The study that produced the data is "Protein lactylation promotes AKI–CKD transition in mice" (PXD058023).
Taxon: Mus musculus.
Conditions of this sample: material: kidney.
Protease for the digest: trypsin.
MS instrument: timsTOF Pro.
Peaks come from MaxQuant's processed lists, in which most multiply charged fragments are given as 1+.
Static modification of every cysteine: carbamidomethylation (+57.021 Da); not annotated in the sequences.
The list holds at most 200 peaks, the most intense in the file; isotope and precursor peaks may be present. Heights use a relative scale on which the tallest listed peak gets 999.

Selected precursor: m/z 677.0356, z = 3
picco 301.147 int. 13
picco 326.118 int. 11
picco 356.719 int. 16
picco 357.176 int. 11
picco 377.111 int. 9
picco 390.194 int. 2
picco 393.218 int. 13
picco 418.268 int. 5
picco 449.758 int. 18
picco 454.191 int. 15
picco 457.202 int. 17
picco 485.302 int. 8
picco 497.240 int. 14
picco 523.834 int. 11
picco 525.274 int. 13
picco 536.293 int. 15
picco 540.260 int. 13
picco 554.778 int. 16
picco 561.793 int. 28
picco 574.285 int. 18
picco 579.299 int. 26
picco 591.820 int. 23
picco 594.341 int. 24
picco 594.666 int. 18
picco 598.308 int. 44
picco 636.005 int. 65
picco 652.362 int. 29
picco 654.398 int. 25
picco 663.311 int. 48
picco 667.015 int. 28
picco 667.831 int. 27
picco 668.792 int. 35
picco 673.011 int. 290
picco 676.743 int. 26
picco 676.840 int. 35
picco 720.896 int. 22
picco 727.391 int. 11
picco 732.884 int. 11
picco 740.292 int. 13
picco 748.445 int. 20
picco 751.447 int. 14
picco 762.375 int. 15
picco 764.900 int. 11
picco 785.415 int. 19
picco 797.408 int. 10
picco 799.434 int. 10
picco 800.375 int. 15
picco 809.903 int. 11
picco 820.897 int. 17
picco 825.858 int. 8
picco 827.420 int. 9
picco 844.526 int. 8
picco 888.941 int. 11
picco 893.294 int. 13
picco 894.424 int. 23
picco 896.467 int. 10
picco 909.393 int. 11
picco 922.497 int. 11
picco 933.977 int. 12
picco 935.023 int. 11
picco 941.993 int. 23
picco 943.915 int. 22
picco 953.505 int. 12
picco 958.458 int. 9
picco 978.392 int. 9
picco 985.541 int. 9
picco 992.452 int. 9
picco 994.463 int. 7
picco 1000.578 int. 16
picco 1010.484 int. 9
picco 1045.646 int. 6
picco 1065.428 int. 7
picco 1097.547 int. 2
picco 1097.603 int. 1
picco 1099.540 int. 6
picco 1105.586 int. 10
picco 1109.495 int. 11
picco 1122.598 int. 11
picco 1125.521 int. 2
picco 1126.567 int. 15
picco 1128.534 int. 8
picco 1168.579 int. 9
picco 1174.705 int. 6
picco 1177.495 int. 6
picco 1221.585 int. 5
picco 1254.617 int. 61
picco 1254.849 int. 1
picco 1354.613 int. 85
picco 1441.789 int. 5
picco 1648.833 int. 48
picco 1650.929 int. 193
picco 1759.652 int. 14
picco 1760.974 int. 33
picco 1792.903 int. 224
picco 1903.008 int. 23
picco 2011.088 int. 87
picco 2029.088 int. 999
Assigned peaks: b9-18^2+ = 540.260; y11^2+ = 720.896; y5 = 748.445; b15^2+ = 941.993; y8 = 1045.646; y13 = 1650.929; y14-18 = 1760.974; precursor = 2029.088
Sequence: YSQPLHEEIALHK[hydroxyisobutyryl]HLK
ID confidence: 0.25
Other contenders: YSQPLHEEIALHKHLK[hydroxyisobutyryl] (prob. 0.15); other (prob. 0.60)
Observed mass: 2028.085 Da